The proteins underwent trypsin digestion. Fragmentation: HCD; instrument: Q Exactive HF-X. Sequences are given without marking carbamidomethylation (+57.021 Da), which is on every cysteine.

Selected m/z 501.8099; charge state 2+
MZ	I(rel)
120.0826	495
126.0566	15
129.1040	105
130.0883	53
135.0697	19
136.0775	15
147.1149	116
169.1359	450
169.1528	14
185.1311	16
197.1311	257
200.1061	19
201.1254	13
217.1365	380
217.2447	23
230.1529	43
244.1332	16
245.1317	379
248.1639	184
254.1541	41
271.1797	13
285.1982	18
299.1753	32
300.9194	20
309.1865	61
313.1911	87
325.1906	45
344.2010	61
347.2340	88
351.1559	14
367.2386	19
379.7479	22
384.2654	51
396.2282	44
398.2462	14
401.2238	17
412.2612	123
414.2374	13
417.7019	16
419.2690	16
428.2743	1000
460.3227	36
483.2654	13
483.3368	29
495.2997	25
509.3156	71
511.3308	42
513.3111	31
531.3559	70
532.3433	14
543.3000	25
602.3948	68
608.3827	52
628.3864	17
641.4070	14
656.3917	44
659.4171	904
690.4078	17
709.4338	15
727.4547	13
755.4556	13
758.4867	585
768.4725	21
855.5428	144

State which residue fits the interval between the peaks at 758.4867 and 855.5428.
The spacing of 97.0561 matches proline (P), whose residue mass is 97.0528.

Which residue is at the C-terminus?
That is lysine (K).

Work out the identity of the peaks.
{"y1": 147.1149, "y2": 248.1639, "y3": 347.2340, "y4": 460.3227, "y5": 531.3559, "y6": 602.3948, "y7": 659.4171, "y8": 758.4867, "y8²⁺": 379.7479, "y9": 855.5428, "y9²⁺": 428.2743, "b2": 245.1317, "b3": 344.2010, "b4": 401.2238, "b6": 543.3000, "b7": 656.3917, "b8": 755.4556, "y1-H2O": 129.1040, "y1-NH3": 130.0883, "y2-H2O": 230.1529, "y7-H2O": 641.4070, "y9-H2O²⁺": 419.2690, "a2": 217.1365, "a7": 628.3864, "a8": 727.4547, "int(PV-CO)": 169.1359, "int(AL)": 185.1311, "int(PV)": 197.1311, "int(GAA)": 200.1061, "int(VT)": 201.1254, "int(PVG)": 254.1541, "int(VGAA)": 299.1753, "int(GAAL)": 313.1911, "int(PVGA)": 325.1906, "int(PVGAA)": 396.2282, "int(PVGAAL)": 509.3156, "immonium F": 120.0826}

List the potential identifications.
* FPVGAALVTK (confident)

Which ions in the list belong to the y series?
y1, y2, y3, y4, y5, y6, y7, y8 and y9.